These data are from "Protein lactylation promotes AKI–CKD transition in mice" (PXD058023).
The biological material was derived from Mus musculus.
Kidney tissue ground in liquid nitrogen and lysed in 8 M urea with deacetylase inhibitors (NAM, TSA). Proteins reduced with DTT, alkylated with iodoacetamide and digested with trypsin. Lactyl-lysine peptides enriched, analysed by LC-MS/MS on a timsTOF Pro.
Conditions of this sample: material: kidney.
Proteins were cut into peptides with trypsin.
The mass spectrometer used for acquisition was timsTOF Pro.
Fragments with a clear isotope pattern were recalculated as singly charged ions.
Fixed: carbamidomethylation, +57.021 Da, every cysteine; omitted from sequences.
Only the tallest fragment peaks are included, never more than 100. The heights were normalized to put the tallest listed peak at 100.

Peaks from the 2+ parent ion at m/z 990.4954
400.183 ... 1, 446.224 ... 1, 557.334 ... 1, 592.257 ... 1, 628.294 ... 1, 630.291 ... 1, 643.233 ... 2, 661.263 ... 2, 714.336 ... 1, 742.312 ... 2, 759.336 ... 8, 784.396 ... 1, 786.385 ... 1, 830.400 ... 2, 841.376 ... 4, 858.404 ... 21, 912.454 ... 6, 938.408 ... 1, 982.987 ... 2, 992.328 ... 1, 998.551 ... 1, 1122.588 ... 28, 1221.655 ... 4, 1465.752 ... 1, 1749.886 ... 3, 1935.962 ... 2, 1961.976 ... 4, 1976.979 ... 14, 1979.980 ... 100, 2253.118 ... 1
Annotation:
400.18 → internal-VDAN
630.29 → b6
742.31 → b7-17
759.34 → b7
784.40 → y5
841.38 → b8-17
858.40 → b8
912.45 → y6
1122.59 → y8
1221.66 → y9
1749.89 → y14
1979.98 → precursor
Likeliest peptide: VMVDANEVPIQK[+86.0368]M[+15.9949]FEK
Est. probability: 0.40
Observed mass: 1978.976 Da